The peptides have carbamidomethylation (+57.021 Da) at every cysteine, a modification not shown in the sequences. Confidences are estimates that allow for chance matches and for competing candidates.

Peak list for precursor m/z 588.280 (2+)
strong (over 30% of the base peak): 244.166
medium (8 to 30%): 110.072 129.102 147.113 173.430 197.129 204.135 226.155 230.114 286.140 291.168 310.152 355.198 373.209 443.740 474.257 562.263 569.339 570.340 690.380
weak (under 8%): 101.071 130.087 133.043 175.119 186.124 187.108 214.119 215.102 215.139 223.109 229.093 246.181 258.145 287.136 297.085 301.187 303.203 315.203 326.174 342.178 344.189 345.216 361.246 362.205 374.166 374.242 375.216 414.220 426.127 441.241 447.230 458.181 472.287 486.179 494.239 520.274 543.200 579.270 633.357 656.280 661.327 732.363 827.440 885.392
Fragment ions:
ion	m/z
y1	147.113
y2	204.135
y3	291.168
y4	362.205
y6	520.274
y7	633.357
y8	690.380
y9	827.440
y9++	414.220
y10++	494.239
b4	486.179
b5	543.200
b6	656.280
b9	885.392
y1-H2O	129.102
y1-NH3	130.087
y2-H2O	186.124
y2-NH3	187.108
a4	458.181
precursor-H2O++	579.270
SAA internal	230.114
GIS internal	258.145
AASG internal	287.136
imm(H)	110.072
imm(C(cam))	133.043
Sequences that fit: {"STCHGISAASGK": "very high, 99%"}
PTMs: only the fixed ones
Formula: C46H78N16O18S
Calculated monoisotopic mass: 1174.5401 Da
Bond coverage: 9 of 11
Measured neutral mass: 1174.545 Da
Residues the ladder does not order: S1-T2, S7-A8

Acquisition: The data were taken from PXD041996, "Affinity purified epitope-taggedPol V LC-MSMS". The analysed material came from Arabidopsis thaliana. Sample details: strain: T87 cell line; material: cultured cells; genotype: stably expressing 3xFLAG-10xHis-NRPE1 and GFP; extract: anti-FLAG affinity purified Pol V complex; medium: JPL3 medium. Digested with trypsin. Instrument used: Q Exactive. Fragmentation used: HCD.